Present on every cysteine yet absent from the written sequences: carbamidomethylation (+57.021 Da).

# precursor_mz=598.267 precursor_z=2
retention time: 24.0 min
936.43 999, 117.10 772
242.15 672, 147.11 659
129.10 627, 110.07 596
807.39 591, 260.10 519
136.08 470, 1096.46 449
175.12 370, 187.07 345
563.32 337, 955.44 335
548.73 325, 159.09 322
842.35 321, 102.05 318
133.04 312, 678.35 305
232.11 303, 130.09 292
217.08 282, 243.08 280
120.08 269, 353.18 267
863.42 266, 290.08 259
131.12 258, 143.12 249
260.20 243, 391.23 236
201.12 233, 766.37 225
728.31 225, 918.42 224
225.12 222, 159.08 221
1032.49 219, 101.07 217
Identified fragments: 102.05 immonium E | 129.10 y1-H2O | 130.09 y1-NH3 | 133.04 immonium C(cam) | 147.11 y1 | 232.11 a2 | 260.10 b2 | 260.20 y2 | 391.23 y3 | 548.73 y9^2 | 563.32 y5 | 678.35 y6 | 807.39 y7 | 918.42 y8-H2O | 936.43 y8 | 1096.46 y9
First choice: VCEEDATMIK
Estimated confidence: 0.99
Modifications: only the fixed ones; Explained intensity: 46%; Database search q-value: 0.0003; Protein match: Cytochrome c oxidase subunit 5B, mitochondrial-like (LOC116293576, A0A6P8HW62); Location: 100-109; Order not fixed by the main ion series: A6-T7

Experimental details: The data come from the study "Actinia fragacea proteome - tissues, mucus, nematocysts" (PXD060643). The sample comes from Actinia fragacea. The sample: extract: SDT buffer protein extract, trypsin digest. Peptides were generated by digestion with trypsin. Mass spectrometer Q Exactive HF, fragmentation HCD.